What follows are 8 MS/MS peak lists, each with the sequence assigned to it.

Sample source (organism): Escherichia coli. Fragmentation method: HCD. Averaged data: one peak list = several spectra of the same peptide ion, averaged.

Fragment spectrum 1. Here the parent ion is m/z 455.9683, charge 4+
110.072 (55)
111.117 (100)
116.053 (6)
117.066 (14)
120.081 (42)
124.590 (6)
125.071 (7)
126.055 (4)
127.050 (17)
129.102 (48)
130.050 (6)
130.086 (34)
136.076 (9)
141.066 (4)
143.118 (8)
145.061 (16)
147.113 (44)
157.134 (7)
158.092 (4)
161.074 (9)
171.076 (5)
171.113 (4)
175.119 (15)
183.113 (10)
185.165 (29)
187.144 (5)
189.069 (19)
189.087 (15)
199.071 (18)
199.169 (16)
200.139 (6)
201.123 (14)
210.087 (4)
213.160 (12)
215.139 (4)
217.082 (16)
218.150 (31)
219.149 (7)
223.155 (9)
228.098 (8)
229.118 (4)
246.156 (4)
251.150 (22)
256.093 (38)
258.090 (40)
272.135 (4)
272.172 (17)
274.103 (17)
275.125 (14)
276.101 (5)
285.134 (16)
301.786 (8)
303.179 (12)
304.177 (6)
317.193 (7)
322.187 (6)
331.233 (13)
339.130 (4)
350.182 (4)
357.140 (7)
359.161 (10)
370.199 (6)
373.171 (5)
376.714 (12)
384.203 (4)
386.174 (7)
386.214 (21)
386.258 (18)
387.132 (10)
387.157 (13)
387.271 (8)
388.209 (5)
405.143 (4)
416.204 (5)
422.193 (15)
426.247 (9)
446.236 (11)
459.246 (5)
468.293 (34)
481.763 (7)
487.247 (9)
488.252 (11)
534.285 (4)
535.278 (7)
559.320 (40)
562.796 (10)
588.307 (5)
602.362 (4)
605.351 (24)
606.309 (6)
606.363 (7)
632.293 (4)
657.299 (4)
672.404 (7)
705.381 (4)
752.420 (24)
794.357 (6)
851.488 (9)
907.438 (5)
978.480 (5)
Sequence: EAIRM[+15.9949]GS[+79.9663]EVFHHLAK (0.99)
Fragment assignments:
imm H	110.072
y1-H2O	129.102
y1	147.113
imm F	120.081
y4	468.293
y1-NH3	130.086
y2	218.150
y5	605.351
y6	752.420
FHH internal	422.193
y2-NH3	201.123
y3	331.233
y6^2+	376.714
y5^2+	303.179
y7^2+	426.247
y7	851.488
y8-H2O^2+	481.763
y2 isotope	219.149
y5 isotope	606.363
FHHL internal	535.278
HLA internal	322.187
y2-H2O	200.139
HHL internal	388.209
HHLA internal	459.246
VFH internal	384.203
b6-NH3	657.299

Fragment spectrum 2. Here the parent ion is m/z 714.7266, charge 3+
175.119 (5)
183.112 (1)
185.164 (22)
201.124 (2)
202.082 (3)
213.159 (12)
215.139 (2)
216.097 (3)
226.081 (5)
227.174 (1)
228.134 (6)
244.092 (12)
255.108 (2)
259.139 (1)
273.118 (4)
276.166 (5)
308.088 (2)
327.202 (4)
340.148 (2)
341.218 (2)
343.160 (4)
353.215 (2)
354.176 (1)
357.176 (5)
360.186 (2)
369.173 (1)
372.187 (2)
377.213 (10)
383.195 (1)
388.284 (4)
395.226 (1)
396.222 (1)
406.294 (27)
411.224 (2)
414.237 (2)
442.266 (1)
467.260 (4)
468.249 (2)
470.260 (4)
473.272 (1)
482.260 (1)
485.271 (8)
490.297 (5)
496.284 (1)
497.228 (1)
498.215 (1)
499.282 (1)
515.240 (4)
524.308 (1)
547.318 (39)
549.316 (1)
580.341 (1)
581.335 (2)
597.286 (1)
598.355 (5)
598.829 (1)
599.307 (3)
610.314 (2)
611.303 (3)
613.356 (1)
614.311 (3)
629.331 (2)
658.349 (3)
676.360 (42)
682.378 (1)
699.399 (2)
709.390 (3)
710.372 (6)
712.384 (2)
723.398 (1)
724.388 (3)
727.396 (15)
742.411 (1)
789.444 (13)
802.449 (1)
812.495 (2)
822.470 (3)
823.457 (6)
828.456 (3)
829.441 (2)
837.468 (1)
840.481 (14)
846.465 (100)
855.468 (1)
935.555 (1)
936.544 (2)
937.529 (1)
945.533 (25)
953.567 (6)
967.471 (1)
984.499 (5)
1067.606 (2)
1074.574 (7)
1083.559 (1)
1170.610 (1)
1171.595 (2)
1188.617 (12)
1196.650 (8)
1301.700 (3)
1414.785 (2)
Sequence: VINSALELLN[+0.9840]EVGIEGLTTR (0.99)
Fragment assignments:
y8	846.465
y6	676.360
y5	547.318
y9	945.533
a2	185.164
b7	727.396
b8	840.481
y7	789.444
b2	213.159
y3	377.213
b5	485.271
y10	1074.574
b9	953.567
b7-NH3	710.372
IN internal	228.134
b8-NH3	823.457
b6	598.355
y1	175.119
GIEG internal	357.176
y4	490.297
y2	276.166
NSA internal	273.118
b5-H2O	467.260
b3	327.202
NS internal	202.082
y6-H2O	658.349
b8-H2O	822.470
y8-H2O	828.456
b7-H2O	709.390
b9-NH3	936.544
LT internal	215.139
b4	414.237
a8	812.495
y3-NH3	360.186
NSA-H2O internal	255.108
a7	699.399
y11-H2O	1171.595
b5-NH3	468.249
LL internal	227.174
y2-NH3	259.139
b9-H2O	935.555
b4-H2O	396.222
y9^2+	473.272
y7^2+	395.226
b6-H2O	580.341

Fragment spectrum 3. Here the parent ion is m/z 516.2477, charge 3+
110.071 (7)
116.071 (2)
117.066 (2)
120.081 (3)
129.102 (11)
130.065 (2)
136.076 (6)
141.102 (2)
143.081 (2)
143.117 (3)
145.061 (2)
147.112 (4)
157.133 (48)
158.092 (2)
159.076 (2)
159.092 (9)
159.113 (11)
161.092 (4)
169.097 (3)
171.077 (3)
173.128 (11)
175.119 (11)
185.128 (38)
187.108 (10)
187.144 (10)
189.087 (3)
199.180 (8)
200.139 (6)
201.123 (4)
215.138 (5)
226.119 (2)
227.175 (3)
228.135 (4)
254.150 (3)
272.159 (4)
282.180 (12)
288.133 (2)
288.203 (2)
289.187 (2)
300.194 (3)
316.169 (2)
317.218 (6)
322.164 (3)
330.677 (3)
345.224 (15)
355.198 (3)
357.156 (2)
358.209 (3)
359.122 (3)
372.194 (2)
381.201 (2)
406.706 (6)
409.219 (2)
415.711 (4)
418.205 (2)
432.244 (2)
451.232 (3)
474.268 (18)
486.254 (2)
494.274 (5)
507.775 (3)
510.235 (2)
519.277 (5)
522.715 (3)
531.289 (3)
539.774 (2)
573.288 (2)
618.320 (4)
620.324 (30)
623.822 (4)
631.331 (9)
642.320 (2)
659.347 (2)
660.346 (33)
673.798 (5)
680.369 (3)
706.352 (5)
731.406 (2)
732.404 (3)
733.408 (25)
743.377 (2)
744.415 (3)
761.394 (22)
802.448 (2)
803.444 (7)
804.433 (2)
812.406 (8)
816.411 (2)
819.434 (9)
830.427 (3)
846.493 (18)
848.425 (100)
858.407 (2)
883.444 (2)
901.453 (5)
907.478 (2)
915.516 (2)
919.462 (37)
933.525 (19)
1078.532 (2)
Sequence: [+56.0262]-EDPAGNYIHYGVR (0.90)
Fragment assignments:
y1	175.119
y5	631.331
imm H	110.071
imm Y	136.076
y4	494.274
y11^2+	623.822
y6	744.415
y9^2+	539.774
y5^2+	316.169
y1-NH3	158.092
y9	1078.532
y7	907.478

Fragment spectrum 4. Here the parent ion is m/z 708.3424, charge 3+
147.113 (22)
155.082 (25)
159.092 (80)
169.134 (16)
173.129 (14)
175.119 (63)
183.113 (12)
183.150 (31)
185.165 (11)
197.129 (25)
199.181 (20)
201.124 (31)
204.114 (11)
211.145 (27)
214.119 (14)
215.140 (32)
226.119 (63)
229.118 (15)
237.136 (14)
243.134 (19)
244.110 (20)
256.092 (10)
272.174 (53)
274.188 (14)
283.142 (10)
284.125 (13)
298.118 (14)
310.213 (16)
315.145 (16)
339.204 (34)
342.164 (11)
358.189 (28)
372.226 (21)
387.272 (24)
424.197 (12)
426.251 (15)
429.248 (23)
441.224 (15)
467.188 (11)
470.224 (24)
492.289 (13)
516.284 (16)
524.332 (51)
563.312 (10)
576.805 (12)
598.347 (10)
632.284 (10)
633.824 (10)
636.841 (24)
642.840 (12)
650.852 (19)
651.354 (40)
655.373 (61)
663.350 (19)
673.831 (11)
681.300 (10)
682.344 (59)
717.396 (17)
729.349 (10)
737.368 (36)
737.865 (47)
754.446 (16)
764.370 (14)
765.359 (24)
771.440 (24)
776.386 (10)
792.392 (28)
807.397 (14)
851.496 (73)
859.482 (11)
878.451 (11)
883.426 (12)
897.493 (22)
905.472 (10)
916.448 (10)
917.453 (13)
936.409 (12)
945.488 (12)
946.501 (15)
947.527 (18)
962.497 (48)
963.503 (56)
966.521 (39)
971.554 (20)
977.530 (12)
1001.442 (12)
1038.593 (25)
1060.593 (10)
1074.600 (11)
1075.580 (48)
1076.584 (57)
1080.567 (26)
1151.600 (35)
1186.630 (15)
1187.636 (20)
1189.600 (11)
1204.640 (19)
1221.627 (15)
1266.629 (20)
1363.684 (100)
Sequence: GAYPGWQPDANS[+27.9949]PVMHLVR (0.99)
Fragment assignments:
y12	1363.684
imm W	159.092
y7	851.496
y1	175.119
y5	655.373
y12^2+	682.344
y4	524.332
y13-NH3^2+	737.865
y8	966.521
y13-H2O^2+	737.368
y10	1151.600
y9	1080.567
y3	387.272
y11	1266.629
y6	754.446
y7^2+	426.251
y2	274.188
PDA internal	284.125
y12-NH3^2+	673.831
y11^2+	633.824
y16^2+	916.448
b6	632.284
PGWQPD internal	681.300

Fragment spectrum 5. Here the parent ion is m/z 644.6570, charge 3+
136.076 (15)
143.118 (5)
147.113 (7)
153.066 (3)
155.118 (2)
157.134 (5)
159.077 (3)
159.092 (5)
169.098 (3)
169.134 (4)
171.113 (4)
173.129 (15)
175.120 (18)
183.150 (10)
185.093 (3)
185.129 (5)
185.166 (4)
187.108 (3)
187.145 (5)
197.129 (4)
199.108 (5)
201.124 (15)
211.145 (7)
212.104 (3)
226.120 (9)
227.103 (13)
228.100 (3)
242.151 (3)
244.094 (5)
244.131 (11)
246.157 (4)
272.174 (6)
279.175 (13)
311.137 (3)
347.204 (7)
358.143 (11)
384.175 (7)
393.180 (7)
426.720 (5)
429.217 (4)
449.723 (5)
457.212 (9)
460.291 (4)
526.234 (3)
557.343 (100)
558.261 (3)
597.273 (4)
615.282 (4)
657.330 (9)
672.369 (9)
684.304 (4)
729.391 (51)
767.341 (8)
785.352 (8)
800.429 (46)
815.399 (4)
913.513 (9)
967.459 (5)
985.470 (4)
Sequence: LSPEMVSACTLAGDPITAR (0.99)
Fragment assignments:
y5	557.343
y7	729.391
y8	800.429
y1	175.120
b2	201.124
a2	173.129
y5^2+	279.175
PE internal	227.103
PEM internal	358.143
PI-CO internal	183.150
b6	657.330
y9	913.513
PEMV internal	457.212
y6	672.369
PI internal	211.145
y3	347.204
LA internal	185.129
LA-CO internal	157.134
AGD internal	244.094
PE-CO internal	199.108
PEMVSA internal	615.282
b8	815.399
y4	460.291
y2	246.157
b5	558.261
LAG internal	242.151
VS internal	187.108
VS-H2O internal	169.098
SA internal	159.077
SP internal	185.093

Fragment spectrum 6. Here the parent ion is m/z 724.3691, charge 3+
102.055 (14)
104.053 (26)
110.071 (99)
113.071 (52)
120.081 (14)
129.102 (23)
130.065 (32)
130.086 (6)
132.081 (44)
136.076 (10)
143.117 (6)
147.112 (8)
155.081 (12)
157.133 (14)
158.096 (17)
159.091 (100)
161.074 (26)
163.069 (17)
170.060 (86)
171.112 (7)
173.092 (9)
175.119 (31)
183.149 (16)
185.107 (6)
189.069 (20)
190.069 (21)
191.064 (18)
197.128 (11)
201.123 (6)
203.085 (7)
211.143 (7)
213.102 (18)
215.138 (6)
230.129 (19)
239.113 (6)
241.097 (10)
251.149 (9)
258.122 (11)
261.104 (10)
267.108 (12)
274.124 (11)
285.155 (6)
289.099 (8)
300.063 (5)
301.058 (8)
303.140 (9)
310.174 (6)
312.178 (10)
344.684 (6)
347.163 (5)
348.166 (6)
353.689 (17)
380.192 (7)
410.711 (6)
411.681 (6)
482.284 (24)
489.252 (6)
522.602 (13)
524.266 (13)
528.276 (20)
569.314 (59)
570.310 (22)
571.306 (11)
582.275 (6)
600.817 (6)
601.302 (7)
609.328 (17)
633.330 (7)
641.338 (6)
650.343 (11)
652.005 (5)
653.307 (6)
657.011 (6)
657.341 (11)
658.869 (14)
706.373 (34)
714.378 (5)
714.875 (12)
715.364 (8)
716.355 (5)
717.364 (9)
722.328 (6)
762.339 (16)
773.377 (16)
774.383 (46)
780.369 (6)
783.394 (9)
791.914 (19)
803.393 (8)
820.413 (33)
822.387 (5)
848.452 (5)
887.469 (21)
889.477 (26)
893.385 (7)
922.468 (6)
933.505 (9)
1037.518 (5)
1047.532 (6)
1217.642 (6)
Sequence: WAAM[+15.9949]LHEVGLNINHSGLHR (0.99)
Fragment assignments:
imm W	159.091
imm H	110.071
y5	569.314
y6	706.373
y7	820.413
y1	175.119
imm M	104.053
y4	482.284
y5 isotope	570.310
a2	230.129
y14^2+	791.914
y11^2+	609.328
y6^2+	353.689
imm E	102.055
y12^2+	658.869
y9^2+	524.266
y13-NH3^2+	714.875
HE internal	267.108
y12-NH3^2+	650.343
b2	258.122
y5 2nd isotope	571.306
y2	312.178
y8	933.505
y14-NH3^2+	783.394
LH internal	251.149
y7-NH3	803.393
GL internal	171.112
LHE internal	380.192
y11-NH3^2+	600.817
GL-CO internal	143.117
y5^2+	285.155
HE-CO internal	239.113
y9	1047.532
y6-H2O^2+	344.684
y7^2+	410.711
y11	1217.642
y15^2+	848.452
y13-H2O^2+	714.378

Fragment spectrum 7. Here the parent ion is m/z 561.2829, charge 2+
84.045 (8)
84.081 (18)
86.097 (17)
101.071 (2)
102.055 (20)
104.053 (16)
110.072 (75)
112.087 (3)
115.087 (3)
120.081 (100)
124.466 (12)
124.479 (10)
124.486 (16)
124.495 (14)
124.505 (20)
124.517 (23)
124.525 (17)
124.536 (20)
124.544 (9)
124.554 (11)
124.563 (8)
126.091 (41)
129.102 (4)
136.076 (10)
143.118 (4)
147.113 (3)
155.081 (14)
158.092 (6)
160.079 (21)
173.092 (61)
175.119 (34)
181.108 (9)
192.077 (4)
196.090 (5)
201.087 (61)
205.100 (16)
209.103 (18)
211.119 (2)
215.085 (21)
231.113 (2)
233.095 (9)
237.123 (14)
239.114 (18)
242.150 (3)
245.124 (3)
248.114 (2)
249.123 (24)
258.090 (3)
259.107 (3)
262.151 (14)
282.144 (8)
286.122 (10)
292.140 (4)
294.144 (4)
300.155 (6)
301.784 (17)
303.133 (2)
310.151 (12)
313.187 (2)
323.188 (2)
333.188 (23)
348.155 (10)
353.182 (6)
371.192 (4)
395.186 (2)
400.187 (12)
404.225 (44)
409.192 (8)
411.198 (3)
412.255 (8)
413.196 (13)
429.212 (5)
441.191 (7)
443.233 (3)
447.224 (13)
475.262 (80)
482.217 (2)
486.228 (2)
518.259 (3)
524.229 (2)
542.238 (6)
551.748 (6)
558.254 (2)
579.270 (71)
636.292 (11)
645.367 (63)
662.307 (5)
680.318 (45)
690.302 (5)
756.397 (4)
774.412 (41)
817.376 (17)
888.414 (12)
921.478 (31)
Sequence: AEFEK[+42.0106]AAASR (0.99)
Fragment assignments:
imm F	120.081
y5	475.262
y6	645.367
b2	201.087
a2	173.092
y4	404.225
imm K(ac)-NH3	126.091
y7	774.412
y1	175.119
y8	921.478
y3	333.188
imm E	102.055
y2	262.151
FEK[+42.0106] internal	447.224
b3	348.155
imm E-H2O	84.045
EK[+42.0106]A-H2O internal	353.182
y1-NH3	158.092
FEK[+42.0106]-H2O internal	429.212
y7-H2O	756.397
EK[+42.0106]A internal	371.192
imm K(ac)	143.118
imm R-NH3	112.087
FEK[+42.0106]A internal	518.259
y2-NH3	245.124
y6^2+	323.188
K[+42.0106]AA internal	313.187

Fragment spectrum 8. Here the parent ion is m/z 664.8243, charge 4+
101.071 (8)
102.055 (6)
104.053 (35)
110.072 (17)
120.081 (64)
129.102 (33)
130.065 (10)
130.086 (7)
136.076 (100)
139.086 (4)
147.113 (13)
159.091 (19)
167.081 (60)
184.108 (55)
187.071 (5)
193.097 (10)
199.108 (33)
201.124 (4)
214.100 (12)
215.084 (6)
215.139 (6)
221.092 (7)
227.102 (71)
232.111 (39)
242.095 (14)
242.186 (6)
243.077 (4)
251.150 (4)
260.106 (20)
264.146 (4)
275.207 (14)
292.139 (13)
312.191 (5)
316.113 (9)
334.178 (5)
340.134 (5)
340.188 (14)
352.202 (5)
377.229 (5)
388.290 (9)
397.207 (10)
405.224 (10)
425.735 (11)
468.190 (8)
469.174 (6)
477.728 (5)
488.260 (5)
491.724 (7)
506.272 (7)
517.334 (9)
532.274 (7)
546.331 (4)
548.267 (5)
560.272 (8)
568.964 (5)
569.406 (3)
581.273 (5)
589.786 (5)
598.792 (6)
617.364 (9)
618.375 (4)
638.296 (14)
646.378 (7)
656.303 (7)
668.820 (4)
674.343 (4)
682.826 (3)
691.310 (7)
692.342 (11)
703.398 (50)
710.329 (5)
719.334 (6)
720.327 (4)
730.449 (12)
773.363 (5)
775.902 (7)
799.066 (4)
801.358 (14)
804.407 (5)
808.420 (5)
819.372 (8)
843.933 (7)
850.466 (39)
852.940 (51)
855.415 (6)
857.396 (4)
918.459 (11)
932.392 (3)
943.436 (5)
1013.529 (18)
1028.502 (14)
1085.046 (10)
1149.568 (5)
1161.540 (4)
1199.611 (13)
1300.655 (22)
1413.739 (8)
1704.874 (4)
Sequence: QTP[+31.9898]EIGYMPGHLTWYFGEELKK (0.99)
Fragment assignments:
imm Y	136.076
imm F	120.081
y14^2+	852.940
y6	703.398
y7	850.466
imm M	104.053
y1-H2O	129.102
y10	1300.655
imm W	159.091
y8	1013.529
imm H	110.072
y2	275.207
y17^2+	1028.502
y9	1199.611
y1	147.113
PGH internal	292.139
PGHLTW internal	692.342
y7^2+	425.735
y15^2+	918.459
y18^2+	1085.046
GY-CO internal	193.097
PGHL internal	405.224
GEE internal	316.113
y4	517.334
y3	388.290
y11	1413.739
a1	101.071
y12^2+	775.902
y5	646.378
y14-H2O^2+	843.933
GY internal	221.092
y1-NH3	130.086
PGHLT internal	506.272
LK internal	242.186
imm E	102.055
LT internal	215.139
IGY internal	334.178
y6^2+	352.202
y14^3+	568.964
GE internal	187.071
y19^2+	1149.568
y13^2+	804.407
y14	1704.874
b13-H2O^2+	720.327
HL internal	251.150